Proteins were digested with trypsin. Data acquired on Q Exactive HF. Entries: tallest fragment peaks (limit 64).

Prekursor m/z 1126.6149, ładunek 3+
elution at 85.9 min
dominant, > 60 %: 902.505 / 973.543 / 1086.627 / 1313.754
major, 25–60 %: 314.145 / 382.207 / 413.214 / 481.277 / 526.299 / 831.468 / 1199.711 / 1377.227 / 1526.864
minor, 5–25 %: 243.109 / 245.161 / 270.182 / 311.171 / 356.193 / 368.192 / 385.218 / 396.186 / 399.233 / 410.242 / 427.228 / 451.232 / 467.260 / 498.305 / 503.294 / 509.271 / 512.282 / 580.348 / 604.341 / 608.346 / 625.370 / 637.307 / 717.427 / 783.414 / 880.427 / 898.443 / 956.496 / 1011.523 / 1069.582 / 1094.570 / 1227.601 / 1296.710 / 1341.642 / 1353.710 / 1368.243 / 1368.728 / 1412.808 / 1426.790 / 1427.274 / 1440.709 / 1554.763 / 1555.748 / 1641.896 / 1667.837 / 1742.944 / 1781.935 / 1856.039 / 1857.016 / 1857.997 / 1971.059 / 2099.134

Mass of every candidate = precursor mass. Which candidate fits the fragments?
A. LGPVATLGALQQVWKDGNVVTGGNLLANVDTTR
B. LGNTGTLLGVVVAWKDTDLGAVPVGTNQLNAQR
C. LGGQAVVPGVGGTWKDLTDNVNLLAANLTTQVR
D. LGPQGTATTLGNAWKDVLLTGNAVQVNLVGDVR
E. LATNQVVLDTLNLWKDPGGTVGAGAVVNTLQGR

Answer C: LGGQAVVPGVGGTWKDLTDNVNLLAANLTTQVR.

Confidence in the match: very strong, 99%
Peaks accounted for: internal-GGQ = 243.109, internal-AVV = 270.182, internal-PGVG = 311.171, internal-GGQA = 314.145, b4 = 356.193, internal-PGVGG = 368.192, y3-NH3 = 385.218, a5 = 399.233, b5 = 427.228, a6 = 498.305, y4 = 503.294, b6-NH3 = 509.271, b6 = 526.299, y5 = 604.341, b7-NH3 = 608.346, b7 = 625.370, y6 = 717.427, y7 = 831.468, y8 = 902.505, y9 = 973.543, y10 = 1086.627, y11 = 1199.711, y12 = 1313.754, y26-NH3^2 = 1368.728, y26^2 = 1377.227, y13 = 1412.808, y14 = 1526.864, y15 = 1641.896, y16 = 1742.944, y17 = 1856.039, y18 = 1971.059, y19 = 2099.134